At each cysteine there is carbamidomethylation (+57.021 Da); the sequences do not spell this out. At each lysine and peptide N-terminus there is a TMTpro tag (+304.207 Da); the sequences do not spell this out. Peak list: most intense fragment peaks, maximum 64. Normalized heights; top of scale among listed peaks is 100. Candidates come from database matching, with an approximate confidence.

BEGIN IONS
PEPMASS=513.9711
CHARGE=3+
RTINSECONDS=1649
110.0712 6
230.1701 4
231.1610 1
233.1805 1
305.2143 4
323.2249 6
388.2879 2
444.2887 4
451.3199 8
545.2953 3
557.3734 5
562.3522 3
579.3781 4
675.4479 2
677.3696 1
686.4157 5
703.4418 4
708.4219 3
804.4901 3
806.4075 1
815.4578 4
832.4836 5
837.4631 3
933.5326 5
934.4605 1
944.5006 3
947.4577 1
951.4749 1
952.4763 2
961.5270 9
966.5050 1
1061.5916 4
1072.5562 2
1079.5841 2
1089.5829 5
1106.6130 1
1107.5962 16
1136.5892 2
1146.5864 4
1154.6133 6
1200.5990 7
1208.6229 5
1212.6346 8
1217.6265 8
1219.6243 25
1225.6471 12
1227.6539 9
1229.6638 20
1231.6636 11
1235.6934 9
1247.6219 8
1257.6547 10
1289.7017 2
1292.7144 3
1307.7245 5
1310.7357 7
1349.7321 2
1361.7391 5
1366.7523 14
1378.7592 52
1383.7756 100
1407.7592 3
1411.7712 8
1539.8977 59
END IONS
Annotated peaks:
y1 +K 451.3199
y2 +Q 579.3781
y3 +E 708.4219
y4 +E 837.4631
y5 +E 966.5050
y6 +I 1079.5841
b1++ +R 231.1610
b3 +IE 703.4418
b4 +E 832.4836
b5 +E 961.5270
b6 +Q 1089.5829
b6++ 545.2953
y2-NH3 562.3522
b2-NH3 557.3734
b3-NH3 686.4157
b4-NH3 815.4578
b5-NH3 944.5006
b6-NH3 1072.5562
a3 675.4479
a4 804.4901
a5 933.5326
a6 1061.5916
prec 1539.8977
whole tag 305.2143
ID: RIEEEQK [85%]; RLEEEQK [5%]
PTMs: only the fixed ones
Precursor mass error: +0.1 ppm
Intensity explained: 27%

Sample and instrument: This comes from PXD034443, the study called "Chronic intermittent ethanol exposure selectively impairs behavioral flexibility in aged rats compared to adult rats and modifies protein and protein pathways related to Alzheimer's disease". Material from Rattus norvegicus was analysed. The sample: material: hippocampus; time: young adult (8 weeks old at start); tmt mix: ethanol gavage and water gavage rats; fraction: 18. The proteins were cleaved with trypsin. Spectrometer: Q Exactive HF.